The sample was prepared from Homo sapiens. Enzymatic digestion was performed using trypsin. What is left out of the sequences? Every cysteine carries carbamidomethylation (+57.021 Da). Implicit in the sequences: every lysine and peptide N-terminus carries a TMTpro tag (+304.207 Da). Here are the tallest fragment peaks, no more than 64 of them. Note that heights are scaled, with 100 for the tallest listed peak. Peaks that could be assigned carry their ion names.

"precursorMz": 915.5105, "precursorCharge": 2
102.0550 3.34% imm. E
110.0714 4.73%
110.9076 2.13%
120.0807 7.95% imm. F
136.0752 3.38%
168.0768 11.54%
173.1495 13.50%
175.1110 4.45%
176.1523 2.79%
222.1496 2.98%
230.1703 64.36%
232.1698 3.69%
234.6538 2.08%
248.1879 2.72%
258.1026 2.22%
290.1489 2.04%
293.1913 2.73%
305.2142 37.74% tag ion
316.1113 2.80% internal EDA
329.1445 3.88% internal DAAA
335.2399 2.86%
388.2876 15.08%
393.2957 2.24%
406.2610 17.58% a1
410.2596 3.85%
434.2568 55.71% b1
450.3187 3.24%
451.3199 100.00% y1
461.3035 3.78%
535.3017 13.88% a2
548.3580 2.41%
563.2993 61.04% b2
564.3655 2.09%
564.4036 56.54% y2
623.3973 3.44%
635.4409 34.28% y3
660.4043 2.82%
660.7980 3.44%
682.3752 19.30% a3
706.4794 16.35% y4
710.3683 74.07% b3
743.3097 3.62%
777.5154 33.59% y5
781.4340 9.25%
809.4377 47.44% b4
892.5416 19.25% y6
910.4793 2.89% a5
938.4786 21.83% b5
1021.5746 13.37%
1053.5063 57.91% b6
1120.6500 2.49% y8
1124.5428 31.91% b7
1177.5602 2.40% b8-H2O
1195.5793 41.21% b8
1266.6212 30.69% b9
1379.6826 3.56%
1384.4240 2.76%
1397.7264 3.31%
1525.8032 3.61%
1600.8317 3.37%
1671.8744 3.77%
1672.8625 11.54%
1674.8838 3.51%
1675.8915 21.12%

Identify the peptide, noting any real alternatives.
EEFVEDAAALK
Probability correct: 0.99
Alternatives: none close